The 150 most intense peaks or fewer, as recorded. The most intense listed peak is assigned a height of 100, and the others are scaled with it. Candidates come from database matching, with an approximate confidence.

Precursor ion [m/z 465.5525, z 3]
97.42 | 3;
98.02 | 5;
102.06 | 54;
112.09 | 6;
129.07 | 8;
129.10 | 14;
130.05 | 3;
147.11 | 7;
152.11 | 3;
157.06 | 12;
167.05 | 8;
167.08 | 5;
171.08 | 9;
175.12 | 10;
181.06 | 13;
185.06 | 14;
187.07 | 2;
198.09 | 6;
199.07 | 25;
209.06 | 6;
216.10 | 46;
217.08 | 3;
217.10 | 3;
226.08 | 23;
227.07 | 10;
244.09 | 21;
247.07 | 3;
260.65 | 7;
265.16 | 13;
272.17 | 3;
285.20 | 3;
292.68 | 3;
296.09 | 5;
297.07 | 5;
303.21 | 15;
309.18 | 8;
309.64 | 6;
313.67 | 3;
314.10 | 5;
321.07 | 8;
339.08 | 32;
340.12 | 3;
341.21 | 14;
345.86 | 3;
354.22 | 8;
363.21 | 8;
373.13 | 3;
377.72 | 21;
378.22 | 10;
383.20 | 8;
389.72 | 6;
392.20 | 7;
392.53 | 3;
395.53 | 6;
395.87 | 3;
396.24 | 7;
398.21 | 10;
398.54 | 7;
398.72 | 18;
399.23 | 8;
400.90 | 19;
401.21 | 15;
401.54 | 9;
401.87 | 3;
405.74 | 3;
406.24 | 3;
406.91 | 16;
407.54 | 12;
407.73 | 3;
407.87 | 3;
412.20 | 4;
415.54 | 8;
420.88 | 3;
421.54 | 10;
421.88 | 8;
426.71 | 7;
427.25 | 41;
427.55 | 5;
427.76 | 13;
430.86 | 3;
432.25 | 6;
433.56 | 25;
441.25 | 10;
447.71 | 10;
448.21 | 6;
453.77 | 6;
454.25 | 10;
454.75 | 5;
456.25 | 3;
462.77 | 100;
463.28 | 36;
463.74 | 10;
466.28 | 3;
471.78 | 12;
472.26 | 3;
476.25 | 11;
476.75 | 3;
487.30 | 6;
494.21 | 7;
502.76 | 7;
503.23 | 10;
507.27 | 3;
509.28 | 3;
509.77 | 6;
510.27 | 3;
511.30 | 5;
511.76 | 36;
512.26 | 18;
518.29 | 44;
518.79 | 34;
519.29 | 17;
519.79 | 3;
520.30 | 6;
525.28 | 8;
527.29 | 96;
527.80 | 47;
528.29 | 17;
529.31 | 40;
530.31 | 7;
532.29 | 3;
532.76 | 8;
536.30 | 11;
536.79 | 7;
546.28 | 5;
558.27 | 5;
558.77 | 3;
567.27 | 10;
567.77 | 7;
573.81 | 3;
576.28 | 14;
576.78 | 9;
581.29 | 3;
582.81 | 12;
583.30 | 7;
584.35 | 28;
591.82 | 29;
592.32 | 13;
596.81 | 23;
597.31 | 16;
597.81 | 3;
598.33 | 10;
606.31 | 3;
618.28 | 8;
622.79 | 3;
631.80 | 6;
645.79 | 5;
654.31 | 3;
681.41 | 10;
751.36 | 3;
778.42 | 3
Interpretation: NEEAVRS(+79.97)PERK
Chance of being right: 99%
Modifications: phosphorylation on S7; Formula: C53H92N19O23P; Theoretical neutral mass: 1393.6351 Da; Error: +0.4 ppm; Bond coverage: 7 of 10; Order taken from the database: N1-E2, R6-S7, P8-E9
Assignments:
- 462.77: y8-H3PO4++
- 527.29: y9-H3PO4++
- 102.06: imm E
- 527.80: y9-H3PO4++ iso1
- 216.10: a2
- 427.25: y7-H3PO4++
- 529.31: y4
- 511.76: y8++
- 463.28: y8-H3PO4++ iso1
- 591.82: y10-H3PO4++
- 226.08: b2-H2O
- 377.72: y6-H3PO4++
- 244.09: b2
- 512.26: y8++ iso1
- 528.29: y9-H3PO4++ iso2
- 303.21: y2
- 129.10: y1-H2O
- 576.28: y9++
- 427.76: y7-H3PO4++ iso1
- 265.16: y4++
- 592.32: y10-H3PO4++ iso1
- 476.25: y7++
- 227.07: b2-NH3
- 598.33: y5-H3PO4
- 567.27: y9-H2O++
- 378.22: y6-H3PO4++ iso1
- 576.78: y9++ iso1
- 383.20: internal PER
- 567.77: y9-H2O++ iso1
- 426.71: y6++
- 530.31: y4 iso1
- 502.76: y8-H2O++
- 147.11: y1
- 494.21: internal AVRS(+79.97)
- 112.09: imm R-NH3
- 631.80: y10-H2O++
- 511.30: y4-H2O
- 373.13: b3
- 152.11: y2++
- 217.10: a2 iso1
- 285.20: y2-H2O
- 476.75: y7++ iso1
- 456.25: internal EAVR

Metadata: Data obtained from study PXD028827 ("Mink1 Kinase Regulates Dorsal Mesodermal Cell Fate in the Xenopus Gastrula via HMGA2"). The sample was taken from Xenopus tropicalis. Recorded for this sample: material: whole embryo lysate, soluble fraction; genotype: wild type; treatment: uninjected control; time: stage 12. Spectra from LTQ Orbitrap Elite.